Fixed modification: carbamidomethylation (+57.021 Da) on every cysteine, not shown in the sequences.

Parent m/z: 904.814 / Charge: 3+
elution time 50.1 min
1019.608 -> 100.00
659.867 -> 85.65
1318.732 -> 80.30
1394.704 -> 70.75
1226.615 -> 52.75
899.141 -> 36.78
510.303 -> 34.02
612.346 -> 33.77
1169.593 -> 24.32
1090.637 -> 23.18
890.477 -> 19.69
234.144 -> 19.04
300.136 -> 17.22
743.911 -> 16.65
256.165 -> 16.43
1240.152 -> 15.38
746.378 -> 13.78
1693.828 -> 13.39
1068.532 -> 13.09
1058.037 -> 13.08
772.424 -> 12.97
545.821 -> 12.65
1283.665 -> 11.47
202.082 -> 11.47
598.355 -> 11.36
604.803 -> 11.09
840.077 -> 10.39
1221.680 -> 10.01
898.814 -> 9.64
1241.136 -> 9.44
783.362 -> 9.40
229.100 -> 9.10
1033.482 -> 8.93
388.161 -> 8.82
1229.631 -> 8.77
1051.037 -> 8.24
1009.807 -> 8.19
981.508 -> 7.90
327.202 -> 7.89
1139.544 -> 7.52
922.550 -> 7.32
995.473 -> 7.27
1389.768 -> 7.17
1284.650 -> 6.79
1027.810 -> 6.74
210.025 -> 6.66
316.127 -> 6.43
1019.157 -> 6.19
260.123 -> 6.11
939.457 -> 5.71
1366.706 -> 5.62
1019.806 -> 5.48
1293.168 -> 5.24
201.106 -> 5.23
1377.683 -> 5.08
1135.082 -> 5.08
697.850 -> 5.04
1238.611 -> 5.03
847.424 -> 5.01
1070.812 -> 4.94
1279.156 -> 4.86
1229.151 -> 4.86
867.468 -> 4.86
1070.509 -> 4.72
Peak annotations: 234.144 y2 +SK, 598.355 y6, 922.550 y9 +PRA, 1019.608 y10 +P, 510.303 y10^2, 1090.637 y11 +A, 545.821 y11^2, 1221.680 y12 +M, 1318.732 y13 +P, 659.867 y13^2, 1389.768 y14 +A, 743.911 y15^2 +P, 772.424 y16^2 +G, 1051.037 y22^2, 1229.151 y25^2 +AER, 256.165 b2 +(carb)-IV, 327.202 b3 +A, 612.346 b5 +ER, 867.468 b8 +PGT, 981.508 b9 +N, 1068.532 b10 +S, 1169.593 b11 +T, 1226.615 b12 +G, 1394.704 b14 +PA, 697.850 b14^2, 746.378 b15^2 +P, 1693.828 b17 +MA, 847.424 b17^2, 1058.037 b21^2, 1135.082 b23^2 +PG, 1240.152 b25^2 +PL, 1283.665 b26^2 +S, 604.803 b12-H2O^2, 1377.683 b14-NH3, 1366.706 a14, 898.814 precursor-H2O^3, 899.141 precursor-NH3^3, 201.106 int. PM-CO, 202.082 int. NS, 229.100 int. PM, 300.136 int. APM
Best candidate: (carb)-IVAERPGTNSTGPAPMAPPRAPGPLSK
Assignment confidence: 0.60
Measured neutral mass: 2711.420 Da

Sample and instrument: The specimen is from Homo sapiens. Experimental condition: strain: HEK293T; material: cells; genotype: FLAG-KAP1 overexpression. Digestion of the proteins employed trypsin. Measured on Q Exactive (HCD).